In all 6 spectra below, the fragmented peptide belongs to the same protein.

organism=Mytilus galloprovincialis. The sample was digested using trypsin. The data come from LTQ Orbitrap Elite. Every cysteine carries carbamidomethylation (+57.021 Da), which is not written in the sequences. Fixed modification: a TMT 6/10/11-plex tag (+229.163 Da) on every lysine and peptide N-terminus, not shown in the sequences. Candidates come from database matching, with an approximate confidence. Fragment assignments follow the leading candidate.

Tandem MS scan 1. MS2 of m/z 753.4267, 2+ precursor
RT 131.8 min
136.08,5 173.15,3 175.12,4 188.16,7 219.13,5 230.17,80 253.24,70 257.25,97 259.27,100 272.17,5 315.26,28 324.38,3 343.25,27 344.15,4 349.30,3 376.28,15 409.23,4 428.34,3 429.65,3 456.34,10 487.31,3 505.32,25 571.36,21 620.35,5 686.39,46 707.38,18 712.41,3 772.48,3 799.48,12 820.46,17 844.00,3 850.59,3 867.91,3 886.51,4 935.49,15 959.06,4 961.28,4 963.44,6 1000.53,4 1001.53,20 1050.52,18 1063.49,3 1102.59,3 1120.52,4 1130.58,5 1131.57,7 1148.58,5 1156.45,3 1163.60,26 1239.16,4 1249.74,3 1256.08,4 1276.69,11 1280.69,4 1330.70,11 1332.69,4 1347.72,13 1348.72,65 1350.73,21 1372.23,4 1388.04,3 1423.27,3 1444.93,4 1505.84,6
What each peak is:
  376.28 y(1) +K
  505.32 y(2) +E
  620.35 y(3) +D
  707.38 y(4) +S
  820.46 y(5) +L
  935.49 y(6) +D
  1050.52 y(7) +D
  1163.60 y(8) +I
  343.25 b(1) +I
  456.34 b(2) +I
  571.36 b(3) +D
  686.39 b(4) +D
  799.48 b(5) +L
  886.51 b(6) +S
  1001.53 b(7) +D
  1130.58 b(8) +E
  487.31 y(2)-18
  315.26 a(1)
  428.34 a(2)
  1102.59 a(8)
  1505.84 prec
  344.15 internal-IDD
  230.17 intact tag
Proposed peptide: IIDDLSDEK
Estimated confidence: 99%

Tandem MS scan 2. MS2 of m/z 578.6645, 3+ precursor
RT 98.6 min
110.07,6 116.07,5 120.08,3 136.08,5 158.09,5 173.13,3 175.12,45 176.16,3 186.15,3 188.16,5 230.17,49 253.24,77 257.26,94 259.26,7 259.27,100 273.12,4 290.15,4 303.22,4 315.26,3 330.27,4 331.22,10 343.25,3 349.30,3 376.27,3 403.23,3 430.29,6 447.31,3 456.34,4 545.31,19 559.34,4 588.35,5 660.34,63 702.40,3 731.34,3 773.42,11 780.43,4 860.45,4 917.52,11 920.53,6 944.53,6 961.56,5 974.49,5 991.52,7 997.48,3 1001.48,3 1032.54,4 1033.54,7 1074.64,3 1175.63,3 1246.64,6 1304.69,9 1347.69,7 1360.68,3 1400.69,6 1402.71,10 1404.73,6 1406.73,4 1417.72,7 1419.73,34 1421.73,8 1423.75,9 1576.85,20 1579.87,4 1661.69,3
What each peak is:
  175.12 y(1) +R
  290.15 y(2) +D
  403.23 y(3) +I
  961.56 y(6) +SNK
  1074.64 y(7) +L
  1304.69 y(9) +DD
  331.22 b(1) +T
  430.29 b(2) +V
  545.31 b(3) +D
  660.34 b(4) +D
  773.42 b(5) +L
  860.45 b(6) +S
  974.49 b(7) +N
  780.43 b(10)^2 +KID
  158.09 y(1)-17
  273.12 y(2)-17
  944.53 y(6)-17
  303.22 a(1)
  559.34 internal-SNK
  230.17 intact tag
Proposed peptide: TVDDLSNKIDR
Estimated confidence: 99%

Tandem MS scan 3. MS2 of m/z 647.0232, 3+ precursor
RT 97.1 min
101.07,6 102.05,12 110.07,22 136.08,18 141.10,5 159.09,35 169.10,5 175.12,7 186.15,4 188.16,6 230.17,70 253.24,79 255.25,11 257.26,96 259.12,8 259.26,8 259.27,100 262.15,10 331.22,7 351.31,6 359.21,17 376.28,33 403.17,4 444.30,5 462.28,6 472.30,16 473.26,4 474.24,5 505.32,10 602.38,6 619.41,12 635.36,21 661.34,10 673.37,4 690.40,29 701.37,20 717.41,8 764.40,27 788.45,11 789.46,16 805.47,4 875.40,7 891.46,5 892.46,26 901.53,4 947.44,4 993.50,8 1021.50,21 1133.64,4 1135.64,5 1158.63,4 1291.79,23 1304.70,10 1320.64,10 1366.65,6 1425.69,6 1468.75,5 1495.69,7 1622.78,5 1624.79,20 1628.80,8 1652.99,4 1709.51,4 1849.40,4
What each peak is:
  376.28 y(1) +K
  619.41 y(3) +SR
  805.47 y(5) +AD
  1304.70 y(9)
  359.21 b(1) +E
  472.30 b(2) +L
  635.36 b(3) +Y
  764.40 b(4) +E
  892.46 b(5) +Q
  1021.50 b(6) +E
  1320.64 b(9) +IAD
  602.38 y(3)-17
  717.41 y(4)-17
  788.45 y(5)-17
  901.53 y(6)-17
  1158.63 y(8)-17
  331.22 a(1)
  444.30 a(2)
  993.50 a(6)
  101.07 imm(Q)
  102.05 imm(E)
  136.08 imm(Y)
  230.17 intact tag
Proposed peptide: ELYEQEIADSRK
Estimated confidence: 99%

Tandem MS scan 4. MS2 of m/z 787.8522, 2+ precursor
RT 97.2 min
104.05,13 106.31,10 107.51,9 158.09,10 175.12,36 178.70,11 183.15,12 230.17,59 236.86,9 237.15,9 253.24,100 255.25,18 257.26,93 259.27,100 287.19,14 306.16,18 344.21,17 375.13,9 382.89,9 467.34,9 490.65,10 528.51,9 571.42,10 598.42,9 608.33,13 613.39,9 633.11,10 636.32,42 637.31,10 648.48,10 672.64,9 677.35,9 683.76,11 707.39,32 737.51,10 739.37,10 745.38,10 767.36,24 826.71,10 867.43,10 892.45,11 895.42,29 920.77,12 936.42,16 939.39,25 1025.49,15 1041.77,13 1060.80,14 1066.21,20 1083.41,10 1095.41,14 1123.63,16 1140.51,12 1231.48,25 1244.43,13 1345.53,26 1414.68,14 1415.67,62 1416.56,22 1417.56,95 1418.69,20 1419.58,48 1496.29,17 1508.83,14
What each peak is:
  175.12 y(1) +R
  306.16 y(2) +M
  939.39 y(7)
  1231.48 y(9) +YE
  344.21 b(1) +N
  636.32 b(3) +YE
  767.36 b(4) +M
  895.42 b(5) +Q
  1140.51 b(7) +MN
  158.09 y(1)-17
  608.33 a(3)
  739.37 a(4)
  867.43 a(5)
  104.05 imm(M)
  230.17 intact tag
Proposed peptide: NYEMQMNEMR
Estimated confidence: 99%

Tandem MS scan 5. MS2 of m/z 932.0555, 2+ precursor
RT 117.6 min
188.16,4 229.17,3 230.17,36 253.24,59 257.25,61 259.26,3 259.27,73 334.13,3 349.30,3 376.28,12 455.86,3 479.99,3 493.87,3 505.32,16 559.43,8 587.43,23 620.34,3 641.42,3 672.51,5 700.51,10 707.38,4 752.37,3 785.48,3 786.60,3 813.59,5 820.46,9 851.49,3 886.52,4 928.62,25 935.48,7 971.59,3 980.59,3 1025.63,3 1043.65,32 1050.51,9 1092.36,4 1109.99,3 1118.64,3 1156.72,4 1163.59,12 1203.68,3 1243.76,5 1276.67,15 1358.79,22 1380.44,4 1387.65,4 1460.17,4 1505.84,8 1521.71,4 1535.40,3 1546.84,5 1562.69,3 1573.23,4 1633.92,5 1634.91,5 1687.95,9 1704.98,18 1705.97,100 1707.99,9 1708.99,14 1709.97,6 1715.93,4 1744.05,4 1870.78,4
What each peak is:
  376.28 y(1) +K
  505.32 y(2) +E
  620.34 y(3) +D
  707.38 y(4) +S
  820.46 y(5) +L
  935.48 y(6) +D
  1050.51 y(7) +D
  1163.59 y(8) +I
  1276.67 y(9) +I
  587.43 b(1) +K
  700.51 b(2) +I
  813.59 b(3) +I
  928.62 b(4) +D
  1043.65 b(5) +D
  1156.72 b(6) +L
  1243.76 b(7) +S
  1358.79 b(8) +D
  1025.63 b(5)-18
  559.43 a(1)
  672.51 a(2)
  230.17 intact tag
Proposed peptide: KIIDDLSDEK
Estimated confidence: 99%

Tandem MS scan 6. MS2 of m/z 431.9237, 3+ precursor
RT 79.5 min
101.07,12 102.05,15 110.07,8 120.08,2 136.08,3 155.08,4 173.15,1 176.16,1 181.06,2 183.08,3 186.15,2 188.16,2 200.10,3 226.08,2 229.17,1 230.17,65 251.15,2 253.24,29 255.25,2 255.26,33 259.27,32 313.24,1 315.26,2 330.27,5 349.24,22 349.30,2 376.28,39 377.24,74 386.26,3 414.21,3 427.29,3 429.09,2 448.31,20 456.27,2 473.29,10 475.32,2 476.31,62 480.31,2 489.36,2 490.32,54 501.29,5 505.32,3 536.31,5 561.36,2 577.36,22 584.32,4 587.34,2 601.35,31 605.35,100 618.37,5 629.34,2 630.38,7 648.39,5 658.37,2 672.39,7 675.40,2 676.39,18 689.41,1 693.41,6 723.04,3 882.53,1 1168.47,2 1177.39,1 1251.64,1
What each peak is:
  376.28 y(1) +K
  490.32 y(2) +N
  618.37 y(3) +Q
  689.41 y(4) +A
  377.24 b(1) +F
  476.31 b(2) +V
  605.35 b(3) +E
  676.39 b(4) +A
  473.29 y(2)-17
  601.35 y(3)-17
  672.39 y(4)-17
  587.34 b(3)-18
  658.37 b(4)-18
  349.24 a(1)
  448.31 a(2)
  577.36 a(3)
  648.39 a(4)
  200.10 internal-AQ
  101.07 imm(Q)
  102.05 imm(E)
  120.08 imm(F)
  230.17 intact tag
Proposed peptide: FVEAQNK
Estimated confidence: 98%

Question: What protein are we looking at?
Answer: Uncharacterized protein (MGAL_10B077567, A0A8B6HIW0).

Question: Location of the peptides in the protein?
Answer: FVEAQNK (101-107), ELYEQEIADSRK (129-140), KIIDDLSDEK (140-149), IIDDLSDEK (141-149), TVDDLSNKIDR (176-186), NYEMQMNEMR (313-322).

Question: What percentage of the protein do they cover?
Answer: 49 of 599 residues, which is 8%.